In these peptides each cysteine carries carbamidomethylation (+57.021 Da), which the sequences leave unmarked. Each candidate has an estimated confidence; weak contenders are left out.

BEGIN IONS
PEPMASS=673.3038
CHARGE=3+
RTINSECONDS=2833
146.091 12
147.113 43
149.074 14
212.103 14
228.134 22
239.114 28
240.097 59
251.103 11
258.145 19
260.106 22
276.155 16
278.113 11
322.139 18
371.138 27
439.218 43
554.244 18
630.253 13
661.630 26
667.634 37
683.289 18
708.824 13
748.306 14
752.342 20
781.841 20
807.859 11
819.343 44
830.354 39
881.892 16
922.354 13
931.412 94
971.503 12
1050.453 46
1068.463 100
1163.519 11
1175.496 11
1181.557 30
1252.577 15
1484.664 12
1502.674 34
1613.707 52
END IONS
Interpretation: QQMQSYALHTFEDYEK (confident)
Mass error: +0.4 ppm
Explained intensity: 80%
Cleavages seen: 11 of 15
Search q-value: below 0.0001
Species: Sordaria macrospora
Observed mass: 2016.890 Da
Order not fixed by the main ion series: Q1-Q4, S5-Y6
Explained peaks: y1 147.113, b2-H2O 239.114, b2-NH3 240.097, internal-SY 251.103, y2-H2O 258.145, internal-QM 260.106, y2 276.155, internal-SYA 322.139, b3-NH3 371.138, y3 439.218, y4 554.244, prec-NH3+++ 667.634, y5 683.289, b6-H2O 748.306, b13-NH3++ 781.841, b7-H2O 819.343, y6 830.354, y7 931.412, y8-H2O 1050.453, y8 1068.463, y9 1181.557, y10 1252.577, y12-H2O 1484.664, y12 1502.674, y13-NH3 1613.707

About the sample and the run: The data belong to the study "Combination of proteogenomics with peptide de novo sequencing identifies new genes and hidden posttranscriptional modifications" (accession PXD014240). Sampled organism(s): Sordaria macrospora. Sample details: strain: R19027 (wild type); genotype: wild type; genome: PRJNA391581; material: mycelium; time: 7 days; medium: BMM liquid medium; method: trypsin digestion, pH 8. Peptides were generated by digestion with trypsin.